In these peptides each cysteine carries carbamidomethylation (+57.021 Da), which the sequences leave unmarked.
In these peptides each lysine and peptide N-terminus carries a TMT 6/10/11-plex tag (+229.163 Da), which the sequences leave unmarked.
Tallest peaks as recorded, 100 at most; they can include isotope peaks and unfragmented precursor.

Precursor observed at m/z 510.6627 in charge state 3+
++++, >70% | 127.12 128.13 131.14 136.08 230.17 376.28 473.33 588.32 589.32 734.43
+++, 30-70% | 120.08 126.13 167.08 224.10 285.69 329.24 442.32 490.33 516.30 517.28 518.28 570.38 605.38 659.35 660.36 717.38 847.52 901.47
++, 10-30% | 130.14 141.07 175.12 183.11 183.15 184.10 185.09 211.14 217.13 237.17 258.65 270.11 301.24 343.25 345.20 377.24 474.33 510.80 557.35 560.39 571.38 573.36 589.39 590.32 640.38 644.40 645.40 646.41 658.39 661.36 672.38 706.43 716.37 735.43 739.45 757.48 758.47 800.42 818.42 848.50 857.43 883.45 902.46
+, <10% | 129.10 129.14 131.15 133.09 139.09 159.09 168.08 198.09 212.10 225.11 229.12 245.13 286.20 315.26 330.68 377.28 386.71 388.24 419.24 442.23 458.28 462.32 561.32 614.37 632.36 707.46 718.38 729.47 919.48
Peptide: LVYELLPPK
Confidence in the match: very strong
PTMs: only the fixed ones | Elemental formula: C69[13C]8H126N12[15N]2O17 | Theoretical neutral mass: 1528.9634 Da | Matched intensity: 44% | Bond coverage: 8 of 8 | Protein match: Pregnancy zone protein-like (PZP, A0ABI7YCX2) | Measured neutral mass: 1528.966 Da | Cleavage: one end was not made by the enzyme | Stretches of unproven order: none
Identified fragments: {"128.13": "tag reporter", "131.14": "tag reporter", "473.33": "y2", "230.17": "whole tag", "734.43": "b4", "136.08": "imm. Y", "376.28": "y1", "127.12": "tag reporter", "570.38": "y3", "285.69": "y3++", "847.52": "b5", "126.13": "tag reporter", "442.32": "b2", "605.38": "b3", "130.14": "tag reporter", "343.25": "b1", "735.43": "b4 isotope", "237.17": "y2++", "706.43": "a4", "571.38": "y3 isotope", "474.33": "y2 isotope", "377.28": "y1 isotope", "286.20": "y3++ isotope", "315.26": "a1", "129.14": "tag reporter", "131.15": "tag reporter"}

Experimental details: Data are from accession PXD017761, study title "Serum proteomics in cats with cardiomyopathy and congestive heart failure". In terms of species, the sample is from Felis catus. Protein cleavage by trypsin. MS used: Q Exactive.